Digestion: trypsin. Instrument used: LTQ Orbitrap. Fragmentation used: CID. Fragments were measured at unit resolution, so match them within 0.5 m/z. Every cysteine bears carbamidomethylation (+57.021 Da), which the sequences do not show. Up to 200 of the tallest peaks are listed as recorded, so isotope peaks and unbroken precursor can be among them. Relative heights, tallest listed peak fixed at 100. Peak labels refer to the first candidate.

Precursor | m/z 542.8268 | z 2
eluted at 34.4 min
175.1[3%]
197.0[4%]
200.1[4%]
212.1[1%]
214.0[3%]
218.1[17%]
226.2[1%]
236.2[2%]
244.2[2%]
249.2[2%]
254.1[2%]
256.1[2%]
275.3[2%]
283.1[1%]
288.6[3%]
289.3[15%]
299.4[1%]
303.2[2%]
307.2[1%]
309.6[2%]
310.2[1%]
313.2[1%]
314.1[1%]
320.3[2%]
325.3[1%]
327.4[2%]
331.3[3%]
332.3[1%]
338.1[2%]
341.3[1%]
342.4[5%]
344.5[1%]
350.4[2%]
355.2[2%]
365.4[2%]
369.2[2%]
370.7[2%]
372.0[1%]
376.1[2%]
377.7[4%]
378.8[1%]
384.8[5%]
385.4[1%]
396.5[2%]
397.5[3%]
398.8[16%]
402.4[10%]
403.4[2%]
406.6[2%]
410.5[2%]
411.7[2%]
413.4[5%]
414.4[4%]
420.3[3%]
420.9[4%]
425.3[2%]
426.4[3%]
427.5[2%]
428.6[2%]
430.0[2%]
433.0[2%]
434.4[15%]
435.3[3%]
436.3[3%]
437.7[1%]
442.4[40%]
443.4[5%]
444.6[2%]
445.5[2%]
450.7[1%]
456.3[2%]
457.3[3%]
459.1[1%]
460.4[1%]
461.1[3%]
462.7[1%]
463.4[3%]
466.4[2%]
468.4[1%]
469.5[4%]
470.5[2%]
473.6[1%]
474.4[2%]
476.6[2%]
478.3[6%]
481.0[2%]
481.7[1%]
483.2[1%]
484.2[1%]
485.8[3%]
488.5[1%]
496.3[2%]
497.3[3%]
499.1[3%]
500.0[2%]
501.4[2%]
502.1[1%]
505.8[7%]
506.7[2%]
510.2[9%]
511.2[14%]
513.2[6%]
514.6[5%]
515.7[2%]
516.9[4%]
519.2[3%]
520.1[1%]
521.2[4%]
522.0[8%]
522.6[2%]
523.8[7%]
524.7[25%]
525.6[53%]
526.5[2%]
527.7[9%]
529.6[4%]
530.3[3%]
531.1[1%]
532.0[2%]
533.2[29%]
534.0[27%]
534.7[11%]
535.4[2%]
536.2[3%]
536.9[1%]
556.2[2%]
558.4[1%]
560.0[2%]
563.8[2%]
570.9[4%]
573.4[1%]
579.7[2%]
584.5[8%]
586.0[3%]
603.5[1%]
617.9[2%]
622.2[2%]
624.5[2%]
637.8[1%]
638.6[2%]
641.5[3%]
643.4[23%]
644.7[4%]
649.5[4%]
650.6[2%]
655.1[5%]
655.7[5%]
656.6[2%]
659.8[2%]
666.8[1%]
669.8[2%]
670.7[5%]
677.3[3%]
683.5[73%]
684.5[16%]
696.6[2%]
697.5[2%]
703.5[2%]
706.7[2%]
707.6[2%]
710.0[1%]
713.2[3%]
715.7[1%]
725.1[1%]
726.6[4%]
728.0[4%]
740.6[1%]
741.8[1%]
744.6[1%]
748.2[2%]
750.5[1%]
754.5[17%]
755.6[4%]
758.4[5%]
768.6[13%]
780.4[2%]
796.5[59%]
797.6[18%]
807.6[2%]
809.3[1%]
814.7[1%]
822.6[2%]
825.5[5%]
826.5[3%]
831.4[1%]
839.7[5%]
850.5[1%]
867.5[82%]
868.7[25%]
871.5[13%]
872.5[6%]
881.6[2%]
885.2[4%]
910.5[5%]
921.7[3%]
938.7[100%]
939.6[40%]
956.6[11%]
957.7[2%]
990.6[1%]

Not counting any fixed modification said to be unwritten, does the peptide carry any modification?
No reportable modification.

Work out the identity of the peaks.
ion	m/z
b10	938.7
b9	867.5
b7	683.5
b8	796.5
b4	442.4
b10 isotope	939.6
b9 isotope	868.7
y7	643.4
b8 isotope	797.6
y2	218.1
b8^2	398.8
b7 isotope	684.5
b9^2	434.4
y3	289.3
a8	768.6
y9	871.5
parent-NH3^2	534.7
y4	402.4
b6	584.5
y9 isotope	872.5
b5	513.2
b4 isotope	443.4
b10-NH3	921.7
b5-NH3	496.3
y5	501.4
b3	327.4
y4 isotope	403.4

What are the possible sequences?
{"GRLDAAVIAAK": "very high, 99%"}

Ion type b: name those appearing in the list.
b3, b4, b5, b6, b7, b8, b9 and b10.

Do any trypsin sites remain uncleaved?
It contains 1, located after R2.